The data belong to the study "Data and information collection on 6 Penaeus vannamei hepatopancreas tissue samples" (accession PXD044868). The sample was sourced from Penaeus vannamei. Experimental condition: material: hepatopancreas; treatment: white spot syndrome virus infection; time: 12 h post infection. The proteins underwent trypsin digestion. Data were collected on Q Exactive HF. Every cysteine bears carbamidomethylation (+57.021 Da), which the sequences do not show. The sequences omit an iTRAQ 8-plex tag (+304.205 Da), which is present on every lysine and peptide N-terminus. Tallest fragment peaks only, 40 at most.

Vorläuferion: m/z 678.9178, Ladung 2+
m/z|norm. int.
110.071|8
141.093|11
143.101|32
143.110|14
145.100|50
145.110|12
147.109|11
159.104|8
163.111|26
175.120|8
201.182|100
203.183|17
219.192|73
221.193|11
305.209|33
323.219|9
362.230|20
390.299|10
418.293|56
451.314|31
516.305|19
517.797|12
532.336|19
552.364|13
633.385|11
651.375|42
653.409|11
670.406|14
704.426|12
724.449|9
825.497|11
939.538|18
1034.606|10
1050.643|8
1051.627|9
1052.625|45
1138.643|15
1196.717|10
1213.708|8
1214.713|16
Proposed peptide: LNTATTK - 99%
Mods: only the fixed ones | Calculated mass: 1355.8234 Da | Share of listed intensity explained: 25% | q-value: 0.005
Fragment matches: 390.299 is a1; 418.293 is b1; 451.314 is y1; 532.336 is b2; 552.364 is y2; 633.385 is b3; 653.409 is y3; 670.406 is prec-NH3(2+); 704.426 is b4; 724.449 is y4; 825.497 is y5; 939.538 is y6